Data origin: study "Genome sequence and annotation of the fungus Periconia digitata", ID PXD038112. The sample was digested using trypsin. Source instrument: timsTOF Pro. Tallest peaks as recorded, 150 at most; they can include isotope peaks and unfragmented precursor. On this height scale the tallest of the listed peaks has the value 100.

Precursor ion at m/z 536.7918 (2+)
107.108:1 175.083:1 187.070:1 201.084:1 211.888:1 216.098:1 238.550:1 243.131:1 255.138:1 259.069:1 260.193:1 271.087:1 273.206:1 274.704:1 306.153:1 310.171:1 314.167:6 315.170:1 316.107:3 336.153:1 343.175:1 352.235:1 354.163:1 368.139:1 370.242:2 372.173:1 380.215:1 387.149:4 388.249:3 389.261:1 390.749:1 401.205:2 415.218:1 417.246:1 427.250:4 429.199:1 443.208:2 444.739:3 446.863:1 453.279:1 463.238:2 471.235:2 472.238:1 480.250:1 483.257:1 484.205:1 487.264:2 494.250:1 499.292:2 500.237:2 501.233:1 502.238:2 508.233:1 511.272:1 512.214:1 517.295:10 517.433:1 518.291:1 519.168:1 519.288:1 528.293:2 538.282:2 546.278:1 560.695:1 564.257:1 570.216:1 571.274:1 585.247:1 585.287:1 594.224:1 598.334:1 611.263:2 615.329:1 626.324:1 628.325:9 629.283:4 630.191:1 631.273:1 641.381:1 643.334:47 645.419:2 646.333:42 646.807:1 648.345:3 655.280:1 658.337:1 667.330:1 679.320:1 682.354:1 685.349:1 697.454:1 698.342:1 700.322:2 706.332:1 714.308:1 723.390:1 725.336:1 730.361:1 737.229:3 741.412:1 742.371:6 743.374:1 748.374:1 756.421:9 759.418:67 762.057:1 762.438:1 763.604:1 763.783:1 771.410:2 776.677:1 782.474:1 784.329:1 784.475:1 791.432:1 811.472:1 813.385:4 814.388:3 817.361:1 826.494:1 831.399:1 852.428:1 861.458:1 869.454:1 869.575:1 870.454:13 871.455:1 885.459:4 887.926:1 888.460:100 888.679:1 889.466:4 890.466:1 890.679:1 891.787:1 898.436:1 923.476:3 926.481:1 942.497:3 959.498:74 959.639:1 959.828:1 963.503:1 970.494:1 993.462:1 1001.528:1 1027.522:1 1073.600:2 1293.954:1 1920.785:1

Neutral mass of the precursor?
Applying (m/z − 1.00728) × 2 yields 1071.569 Da.

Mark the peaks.
* 201.08 = int AE
* 243.13 = int EL
* 260.19 = y2
* 314.17 = b3
* 315.17 = b3 isotope
* 354.16 = int ELE-H2O
* 370.24 = y3-H2O
* 372.17 = int ELE
* 380.22 = y6²⁺
* 387.15 = int EEQ
* 388.25 = y3
* 427.25 = b4
* 443.21 = int AELE
* 444.74 = y7²⁺
* 480.25 = y8²⁺
* 499.29 = y4-H2O
* 517.30 = y4
* 628.33 = y5-H2O
* 646.33 = y5
* 667.33 = b6-H2O
* 741.41 = y6-H2O
* 759.42 = y6
* 813.39 = b7
* 814.39 = b7 isotope
* 870.45 = y7-H2O
* 871.46 = y7-H2O isotope
* 888.46 = y7
* 889.47 = y7 isotope
* 890.47 = y7 2nd isotope
* 926.48 = b8
* 959.50 = y8

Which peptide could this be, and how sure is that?
LAELEEQLK
Probability correct: 99%

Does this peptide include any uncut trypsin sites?
Missed sites: 0.

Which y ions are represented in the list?
y2, y3, y4, y5, y6, y7 and y8.

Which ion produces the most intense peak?
Peak m/z 888.460 -> y7: the last 7 residues (ELEEQLK), charge 1+.

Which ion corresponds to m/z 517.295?
At m/z 517.295 the ion is y4, which denotes the last 4 residues (EQLK), charge 1+.